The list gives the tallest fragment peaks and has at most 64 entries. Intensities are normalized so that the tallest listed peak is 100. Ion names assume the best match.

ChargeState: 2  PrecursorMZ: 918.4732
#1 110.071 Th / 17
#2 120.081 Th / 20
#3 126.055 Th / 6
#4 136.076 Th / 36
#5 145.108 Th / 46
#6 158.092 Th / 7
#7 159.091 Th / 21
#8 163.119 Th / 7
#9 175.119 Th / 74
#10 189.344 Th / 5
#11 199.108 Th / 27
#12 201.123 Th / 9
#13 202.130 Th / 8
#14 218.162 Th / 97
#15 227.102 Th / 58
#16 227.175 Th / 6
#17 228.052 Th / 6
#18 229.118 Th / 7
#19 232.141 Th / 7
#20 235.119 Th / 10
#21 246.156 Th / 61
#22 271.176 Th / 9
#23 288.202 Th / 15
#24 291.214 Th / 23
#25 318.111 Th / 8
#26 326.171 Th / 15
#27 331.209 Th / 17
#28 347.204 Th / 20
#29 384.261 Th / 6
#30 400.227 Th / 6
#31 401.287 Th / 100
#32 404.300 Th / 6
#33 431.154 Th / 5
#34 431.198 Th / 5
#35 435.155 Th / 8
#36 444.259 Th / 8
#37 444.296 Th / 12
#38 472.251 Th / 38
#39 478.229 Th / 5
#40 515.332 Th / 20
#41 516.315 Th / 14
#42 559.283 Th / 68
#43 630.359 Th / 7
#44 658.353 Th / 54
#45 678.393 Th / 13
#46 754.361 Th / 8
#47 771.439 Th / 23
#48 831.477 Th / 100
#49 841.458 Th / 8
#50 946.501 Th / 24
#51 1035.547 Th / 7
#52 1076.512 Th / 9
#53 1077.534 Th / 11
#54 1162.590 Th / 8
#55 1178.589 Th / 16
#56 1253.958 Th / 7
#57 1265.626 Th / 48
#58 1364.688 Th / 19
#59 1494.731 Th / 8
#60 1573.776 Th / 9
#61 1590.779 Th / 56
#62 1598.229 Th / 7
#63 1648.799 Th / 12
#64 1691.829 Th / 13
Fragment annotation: 175.119 (y_1) | 288.202 (y_2) | 401.287 (y_3) | 516.315 (y_4) | 831.477 (y_7) | 946.501 (y_8) | 1077.534 (y_9) | 1178.589 (y_10) | 1265.626 (y_11) | 1364.688 (y_12) | 1590.779 (y_14) | 246.156 (b_1) | 472.251 (b_3) | 658.353 (b_5) | 1076.512 (b_9) | 158.092 (y_1-NH3) | 271.176 (y_2-NH3) | 384.261 (y_3-NH3) | 1573.776 (y_14-NH3) | 218.162 (a_1) | 444.259 (a_3) | 630.359 (a_5) | 199.108 (internal PE-CO) | 201.123 (internal EV-CO) | 227.102 (internal PE) | 227.175 (internal LI) | 229.118 (internal EV) | 318.111 (internal MDA) | 326.171 (internal PEV) | 431.198 (internal DAML) | 435.155 (internal STMD) | 145.108 (cleaved tag)
Peptide matches:
#1 [+144.1021]-TPEVSTMDAMLDLIR 0.99
Chemical formula: C75[13C]3H134N19[15N]O26S2; Precursor error: +1.5 ppm; Intensity explained: 69%; Bond coverage: 12 of 14; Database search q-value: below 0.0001; From protein: Excitatory amino acid transporter 3 (Slc1a1, P51906); Organism: Mus musculus; Residues the ladder does not order: P2-E3, M10-L11

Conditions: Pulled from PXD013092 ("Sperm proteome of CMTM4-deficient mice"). The origin of the sample is Mus musculus. Experimental condition: material: sperm; itraq mix: Cmtm4 knockout and wild type. The protein sample was treated with trypsin for digestion. Acquisition was done on Q Exactive.